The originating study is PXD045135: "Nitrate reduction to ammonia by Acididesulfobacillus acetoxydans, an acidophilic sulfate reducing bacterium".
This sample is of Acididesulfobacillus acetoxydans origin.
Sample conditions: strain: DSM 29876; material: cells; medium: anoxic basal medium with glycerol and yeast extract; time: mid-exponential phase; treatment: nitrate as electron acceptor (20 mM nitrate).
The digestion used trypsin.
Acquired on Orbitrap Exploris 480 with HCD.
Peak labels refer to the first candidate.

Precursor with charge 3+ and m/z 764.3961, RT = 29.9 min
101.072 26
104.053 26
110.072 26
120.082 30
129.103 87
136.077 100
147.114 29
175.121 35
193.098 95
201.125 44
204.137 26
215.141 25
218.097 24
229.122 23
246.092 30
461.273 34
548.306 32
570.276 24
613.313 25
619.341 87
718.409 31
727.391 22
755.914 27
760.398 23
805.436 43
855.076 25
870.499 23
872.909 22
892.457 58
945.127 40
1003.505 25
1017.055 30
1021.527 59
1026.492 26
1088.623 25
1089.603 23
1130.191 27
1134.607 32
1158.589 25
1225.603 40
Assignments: {"y1": 147.114, "y2": 204.137, "y5": 461.273, "y6": 548.306, "y7": 619.341, "y8": 718.409, "y9": 805.436, "y10": 892.457, "y11": 1021.527, "y12": 1134.607, "b2": 246.092, "y1-18": 129.103, "y11-18": 1003.505, "a2": 218.097, "imm. Q": 101.072, "imm. M": 104.053}
Best hit: NMTNPISGQTLIESSVASGTVGK
How sure: 0.99
Intensity explained: 45%; Bond coverage: 11 of 22; Precursor neutral mass: 2290.166 Da; Residues whose order the peaks leave open: N1-M2, T3-L11, G19-V21